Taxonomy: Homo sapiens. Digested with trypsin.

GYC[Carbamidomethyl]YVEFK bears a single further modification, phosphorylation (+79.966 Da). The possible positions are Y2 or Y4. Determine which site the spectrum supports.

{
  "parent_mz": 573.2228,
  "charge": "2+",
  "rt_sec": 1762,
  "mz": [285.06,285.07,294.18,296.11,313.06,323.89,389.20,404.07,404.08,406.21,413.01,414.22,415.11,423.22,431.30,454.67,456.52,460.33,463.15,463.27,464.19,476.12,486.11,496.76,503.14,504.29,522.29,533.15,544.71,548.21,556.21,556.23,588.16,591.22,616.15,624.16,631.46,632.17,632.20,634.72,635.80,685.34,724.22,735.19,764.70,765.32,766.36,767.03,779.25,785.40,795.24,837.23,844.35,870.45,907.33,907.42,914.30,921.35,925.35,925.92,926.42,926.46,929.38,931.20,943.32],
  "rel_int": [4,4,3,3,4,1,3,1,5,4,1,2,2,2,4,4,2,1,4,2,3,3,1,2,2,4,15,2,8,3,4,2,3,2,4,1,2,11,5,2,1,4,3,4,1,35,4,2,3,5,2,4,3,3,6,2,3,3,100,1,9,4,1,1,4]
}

Answer: Y4 (GYC[Carbamidomethyl]Y[Phospho]VEFK). The assignment to Y4 agrees with y5 at 765.32 and y6 at 925.35, while the assignment to Y2 does not.

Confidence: firm, 99%
Interpreted peaks: 294.18 = y2; 404.07 = internal C[Carbamidomethyl]Y[Phospho]; 423.22 = y3; 454.67 = y6-NH3^2; 503.14 = internal C[Carbamidomethyl]Y[Phospho]V; 504.29 = y4-H2O; 522.29 = y4; 544.71 = y7^2; 765.32 = y5; 907.33 = y6-H2O; 925.35 = y6